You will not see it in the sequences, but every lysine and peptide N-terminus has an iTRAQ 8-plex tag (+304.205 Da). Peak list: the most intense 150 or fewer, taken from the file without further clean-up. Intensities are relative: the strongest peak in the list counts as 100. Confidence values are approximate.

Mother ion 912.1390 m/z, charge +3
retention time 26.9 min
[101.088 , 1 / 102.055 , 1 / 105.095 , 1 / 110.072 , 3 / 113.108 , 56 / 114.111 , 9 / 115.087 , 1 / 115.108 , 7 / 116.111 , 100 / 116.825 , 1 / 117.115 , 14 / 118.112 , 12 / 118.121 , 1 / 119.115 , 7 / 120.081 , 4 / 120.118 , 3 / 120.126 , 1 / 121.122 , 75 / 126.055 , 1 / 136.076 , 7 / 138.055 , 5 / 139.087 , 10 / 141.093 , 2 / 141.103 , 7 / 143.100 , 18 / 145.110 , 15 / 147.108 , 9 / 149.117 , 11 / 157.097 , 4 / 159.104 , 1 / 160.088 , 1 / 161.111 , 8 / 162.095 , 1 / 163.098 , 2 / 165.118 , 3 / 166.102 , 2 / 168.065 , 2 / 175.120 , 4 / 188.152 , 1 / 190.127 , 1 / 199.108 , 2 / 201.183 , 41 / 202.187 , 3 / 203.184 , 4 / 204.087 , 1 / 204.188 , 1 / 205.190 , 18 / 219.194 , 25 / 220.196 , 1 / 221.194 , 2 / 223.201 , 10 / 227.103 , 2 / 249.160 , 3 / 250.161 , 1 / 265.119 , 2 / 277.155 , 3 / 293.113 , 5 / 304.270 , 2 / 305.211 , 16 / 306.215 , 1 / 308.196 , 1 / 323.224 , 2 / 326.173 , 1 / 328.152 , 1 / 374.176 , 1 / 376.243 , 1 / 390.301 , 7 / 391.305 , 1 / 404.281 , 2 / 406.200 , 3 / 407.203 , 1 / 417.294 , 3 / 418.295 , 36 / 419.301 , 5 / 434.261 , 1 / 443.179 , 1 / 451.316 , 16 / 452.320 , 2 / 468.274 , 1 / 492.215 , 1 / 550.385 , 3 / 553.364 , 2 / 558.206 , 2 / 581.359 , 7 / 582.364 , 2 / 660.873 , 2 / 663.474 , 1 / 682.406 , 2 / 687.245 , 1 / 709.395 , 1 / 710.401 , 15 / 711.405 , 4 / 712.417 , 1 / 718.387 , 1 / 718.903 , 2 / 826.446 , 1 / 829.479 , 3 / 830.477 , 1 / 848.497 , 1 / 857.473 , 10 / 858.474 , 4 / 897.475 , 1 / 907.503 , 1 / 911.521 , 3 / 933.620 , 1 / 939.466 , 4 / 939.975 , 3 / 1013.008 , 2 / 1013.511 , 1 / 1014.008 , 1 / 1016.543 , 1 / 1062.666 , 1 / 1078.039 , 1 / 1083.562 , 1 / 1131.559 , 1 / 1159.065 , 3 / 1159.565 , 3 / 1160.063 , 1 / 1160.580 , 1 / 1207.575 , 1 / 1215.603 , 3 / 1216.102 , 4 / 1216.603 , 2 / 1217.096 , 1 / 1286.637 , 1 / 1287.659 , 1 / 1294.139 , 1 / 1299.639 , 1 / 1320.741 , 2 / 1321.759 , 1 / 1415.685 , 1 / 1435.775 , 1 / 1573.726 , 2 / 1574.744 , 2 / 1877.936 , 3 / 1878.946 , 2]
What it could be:
* IYEFPETDDEEENRLVK: high
Modified residues: only the fixed ones
Intensity explained: 62%
Cleavages seen: 12 of 16
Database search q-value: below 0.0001
Residues the ladder does not order: P5-E6, T7-D8, N13-R14
Assigned peaks: 102.055 (imm(E)), 113.108 (tag reporter), 114.111 (tag reporter), 115.108 (tag reporter), 116.111 (tag reporter), 117.115 (tag reporter), 118.112 (tag reporter), 118.121 (tag reporter), 119.115 (tag reporter), 120.118 (tag reporter), 121.122 (tag reporter), 136.076 (imm(Y)), 305.211 (cleaved tag), 306.215 (cleaved tag 13C), 328.152 (PET internal), 390.301 (a1), 391.305 (a1 13C), 418.295 (b1), 419.301 (b1 13C), 443.179 (PETD internal), 451.316 (y1), 452.320 (y1 13C), 550.385 (y2), 553.364 (a2), 558.206 (PETDD internal), 581.359 (b2), 582.364 (b2 13C), 660.873 (y8²⁺), 663.474 (y3), 682.406 (a3), 687.245 (PETDDE internal), 710.401 (b3), 711.405 (b3 13C), 718.387 (y9²⁺), 829.479 (a4), 830.477 (a4 13C), 857.473 (b4), 858.474 (b4 13C), 933.620 (y5), 939.466 (y13²⁺), 939.975 (y13²⁺ 13C), 1013.008 (y14²⁺), 1013.511 (y14²⁺ 13C), 1014.008 (y14²⁺ 13C2), 1062.666 (y6), 1083.562 (b6), 1159.065 (y16²⁺), 1159.565 (y16²⁺ 13C), 1160.063 (y16²⁺ 13C2), 1299.639 (b8), 1320.741 (y8), 1435.775 (y9), 1877.936 (y13), 1878.946 (y13 13C)

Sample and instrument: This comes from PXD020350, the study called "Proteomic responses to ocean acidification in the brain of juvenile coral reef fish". Material from Acanthochromis polyacanthus was analysed. Digestion enzyme: trypsin. The instrument was Q Exactive HF.